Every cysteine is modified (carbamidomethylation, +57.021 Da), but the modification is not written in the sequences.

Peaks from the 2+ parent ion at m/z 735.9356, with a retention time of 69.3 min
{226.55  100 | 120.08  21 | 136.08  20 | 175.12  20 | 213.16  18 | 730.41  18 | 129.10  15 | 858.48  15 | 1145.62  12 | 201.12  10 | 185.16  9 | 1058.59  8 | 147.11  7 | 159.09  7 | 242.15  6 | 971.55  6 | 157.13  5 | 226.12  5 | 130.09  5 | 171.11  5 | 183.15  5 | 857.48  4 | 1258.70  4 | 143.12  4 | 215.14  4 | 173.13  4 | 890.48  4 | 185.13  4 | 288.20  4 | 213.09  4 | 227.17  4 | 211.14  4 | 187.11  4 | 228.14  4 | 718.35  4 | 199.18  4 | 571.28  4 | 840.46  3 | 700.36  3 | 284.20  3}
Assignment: VLLSSLQGAAATAIR [0.99]
Modified residues: none
Chemical formula: C64H115N19O20
Theoretical neutral mass: 1469.8566 Da
Mass error: +0.0 ppm
Explained intensity: 30%
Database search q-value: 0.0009
Stretches of unproven order: V1-L2, G8-A13
Identified fragments:
* 175.12 = y1 +R
* 288.20 = y2 +I
* 730.41 = y8
* 858.48 = y9 +Q
* 971.55 = y10 +L
* 1058.59 = y11 +S
* 1145.62 = y12 +S
* 1258.70 = y13 +L
* 213.16 = b2 +VL
* 840.46 = y9-H2O
* 185.16 = a2

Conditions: Recorded for this sample: material: tomb wall material. Proteolysis: trypsin. Peptides were fragmented with HCD and the spectra were recorded on Orbitrap Exploris 480.